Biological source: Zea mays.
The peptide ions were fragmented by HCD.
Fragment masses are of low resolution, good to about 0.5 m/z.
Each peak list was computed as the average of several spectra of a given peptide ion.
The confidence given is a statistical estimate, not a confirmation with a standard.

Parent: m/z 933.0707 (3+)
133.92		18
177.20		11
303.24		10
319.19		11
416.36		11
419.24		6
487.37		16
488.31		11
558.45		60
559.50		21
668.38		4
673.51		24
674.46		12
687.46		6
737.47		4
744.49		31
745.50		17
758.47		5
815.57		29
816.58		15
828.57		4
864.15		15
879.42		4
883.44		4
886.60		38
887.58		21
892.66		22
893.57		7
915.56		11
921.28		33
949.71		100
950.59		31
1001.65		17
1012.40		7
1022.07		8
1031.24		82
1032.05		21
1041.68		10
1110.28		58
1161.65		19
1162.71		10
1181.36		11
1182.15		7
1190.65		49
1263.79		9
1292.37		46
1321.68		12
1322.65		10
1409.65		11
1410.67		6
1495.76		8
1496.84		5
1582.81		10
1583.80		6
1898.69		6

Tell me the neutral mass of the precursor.
2796.190 Da [(m/z − 1.00728) × 3].

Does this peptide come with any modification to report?
Yes, the peptide carries carbamidomethylation on C5, carbamidomethylation on C17 and carbamidomethylation on C18.

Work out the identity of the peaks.
303.24 -> y_2 +RK | 416.36 -> y_3 +L | 487.37 -> y_4 +A | 558.45 -> y_5 +A | 673.51 -> y_6 +D | 744.49 -> y_7 +A | 815.57 -> y_8 +A | 886.60 -> y_9 +A | 1001.65 -> y_10 +D | 1161.65 -> y_11 +C[+57.0215] | 1321.68 -> y_12 +C[+57.0215] | 1495.76 -> y_14 +SS | 1582.81 -> y_15 +S | 864.15 -> y_17 2+ +GS | 892.66 -> y_18 2+ +G | 921.28 -> y_19 2+ +G | 949.71 -> y_20 2+ +G | 1031.24 -> y_21 2+ +Y | 1110.28 -> y_23 2+ +SA | 1263.79 -> y_25 2+ +FC[+57.0215] | 1292.37 -> y_26 2+ +G | 419.24 -> b_4 | 737.47 -> b_7 +C[+57.0215]SA | 1022.07 -> y_21-H2O 2+ | 559.50 -> y_5 iso1 | 674.46 -> y_6 iso1 | 745.50 -> y_7 iso1 | 816.58 -> y_8 iso1 | 887.58 -> y_9 iso1 | 1162.71 -> y_11 iso1 | 1322.65 -> y_12 iso1 | 1496.84 -> y_14 iso1 | 1583.80 -> y_15 iso1

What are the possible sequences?
TLGFC[+57.0215]SAYGGGGSSSSC[+57.0215]C[+57.0215]DAAADAALRK [high]

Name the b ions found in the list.
b4 and b7.

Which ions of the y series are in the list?
y2, y3, y4, y5, y6, y7, y8, y9, y10, y11, y12, y14, y15, y17, y18, y19, y20, y21, y23, y25 and y26.